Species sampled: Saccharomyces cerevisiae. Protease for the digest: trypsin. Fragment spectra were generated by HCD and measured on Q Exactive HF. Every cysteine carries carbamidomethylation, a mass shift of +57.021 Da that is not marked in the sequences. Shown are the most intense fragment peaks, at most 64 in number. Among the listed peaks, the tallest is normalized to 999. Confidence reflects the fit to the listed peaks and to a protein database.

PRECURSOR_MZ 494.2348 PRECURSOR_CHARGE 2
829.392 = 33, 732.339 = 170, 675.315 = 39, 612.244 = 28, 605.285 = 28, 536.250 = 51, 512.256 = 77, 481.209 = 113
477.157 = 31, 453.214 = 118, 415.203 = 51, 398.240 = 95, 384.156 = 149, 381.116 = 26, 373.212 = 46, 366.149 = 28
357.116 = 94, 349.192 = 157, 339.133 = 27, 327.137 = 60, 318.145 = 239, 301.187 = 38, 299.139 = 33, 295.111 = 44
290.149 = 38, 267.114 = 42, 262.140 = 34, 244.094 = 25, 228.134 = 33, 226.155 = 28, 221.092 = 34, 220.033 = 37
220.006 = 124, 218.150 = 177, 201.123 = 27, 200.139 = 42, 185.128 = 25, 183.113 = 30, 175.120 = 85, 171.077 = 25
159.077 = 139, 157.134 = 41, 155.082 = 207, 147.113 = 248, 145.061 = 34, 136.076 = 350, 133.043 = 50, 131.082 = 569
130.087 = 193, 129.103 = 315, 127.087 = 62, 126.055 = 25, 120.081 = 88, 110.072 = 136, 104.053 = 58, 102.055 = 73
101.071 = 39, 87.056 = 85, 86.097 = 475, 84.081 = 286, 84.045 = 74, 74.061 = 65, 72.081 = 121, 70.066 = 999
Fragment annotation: 70.066 = P immonium | 84.081 = K-NH3 immonium | 104.053 = M immonium | 127.087 = internal-PG-CO | 129.103 = y1-H2O | 130.087 = y1-NH3 | 131.082 = a2 | 136.076 = Y immonium | 147.113 = y1 | 155.082 = internal-PG | 159.077 = b2 | 200.139 = y2-H2O | 201.123 = y2-NH3 | 218.150 = y2 | 221.092 = internal-GY | 228.134 = a3 | 267.114 = internal-YM-CO | 295.111 = internal-YM | 299.139 = internal-YY-CO | 318.145 = internal-PGY | 327.137 = internal-YY | 349.192 = y3 | 366.149 = internal-YMA | 384.156 = internal-GYY | 415.203 = y7++ | 481.209 = internal-PGYY | 512.256 = y4 | 675.315 = y5 | 732.339 = y6 | 829.392 = y7
Matches:
- SAPGYYMAK - 99%
Formula: C45H66N10O13S; Matched intensity: 68%; Cleavages seen: 7 of 8; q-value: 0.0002; Protein: Glycogen phosphorylase (GPH1, P06738); Residues: 680-688; Protein's organism: Saccharomyces cerevisiae; Precursor neutral mass: 986.455 Da